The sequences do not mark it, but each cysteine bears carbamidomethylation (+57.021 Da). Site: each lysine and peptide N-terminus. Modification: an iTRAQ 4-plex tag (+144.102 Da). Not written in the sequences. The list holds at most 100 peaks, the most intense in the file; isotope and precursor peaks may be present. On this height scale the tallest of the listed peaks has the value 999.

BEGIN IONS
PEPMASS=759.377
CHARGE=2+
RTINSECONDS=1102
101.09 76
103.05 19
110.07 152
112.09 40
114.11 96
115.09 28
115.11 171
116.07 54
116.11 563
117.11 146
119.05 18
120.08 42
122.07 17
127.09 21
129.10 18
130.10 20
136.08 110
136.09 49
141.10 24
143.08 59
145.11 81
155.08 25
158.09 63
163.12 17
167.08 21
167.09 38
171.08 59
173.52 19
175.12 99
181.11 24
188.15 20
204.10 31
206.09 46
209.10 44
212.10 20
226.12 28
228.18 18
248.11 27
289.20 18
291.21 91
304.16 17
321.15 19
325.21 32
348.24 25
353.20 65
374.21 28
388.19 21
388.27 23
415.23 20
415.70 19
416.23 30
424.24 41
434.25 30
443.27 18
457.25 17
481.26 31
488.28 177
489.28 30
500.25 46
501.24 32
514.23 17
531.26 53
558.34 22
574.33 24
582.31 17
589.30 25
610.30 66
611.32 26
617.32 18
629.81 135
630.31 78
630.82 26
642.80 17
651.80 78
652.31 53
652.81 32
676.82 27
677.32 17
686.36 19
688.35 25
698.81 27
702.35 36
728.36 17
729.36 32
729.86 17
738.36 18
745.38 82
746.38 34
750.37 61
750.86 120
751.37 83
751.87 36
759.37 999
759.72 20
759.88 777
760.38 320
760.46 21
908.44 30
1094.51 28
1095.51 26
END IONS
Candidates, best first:
* DRDGNTLTYYR [good, 95%]
Calculated monoisotopic mass: 1516.7392 Da; Source protein: Complement component C9 (C9, P02748); Taxon: Homo sapiens; Measured neutral mass: 1516.739 Da; Stretches of unproven order: G4-T8
Assignments: 112.09: imm(R-17), 114.11: reporter ion, 115.11: reporter ion, 116.11: reporter ion, 117.11: reporter ion, 136.08: imm(Y), 145.11: intact tag, 158.09: y1-17, 175.12: y1, 321.15: y2-17, 416.23: b2, 500.25: b8-18^2, 501.24: y3, 514.23: b3-17, 531.26: b3, 629.81: y10^2, 630.31: y10^2 13C, 630.82: y10^2 13C2, 750.37: prec-18^2, 750.86: prec-17^2, 751.37: prec-17^2 13C, 751.87: prec-17^2 13C2, 759.37: prec^2, 759.88: prec^2 13C, 760.38: prec^2 13C2

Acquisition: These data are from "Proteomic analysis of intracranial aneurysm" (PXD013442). The biological source of the sample is Homo sapiens. Conditions of this sample: material: brain vessel tissue; groups in itraq mix: control and three intracranial aneurysm subgroups (pooled). For digestion, trypsin was used. Instrument and fragmentation method: LTQ Orbitrap, HCD.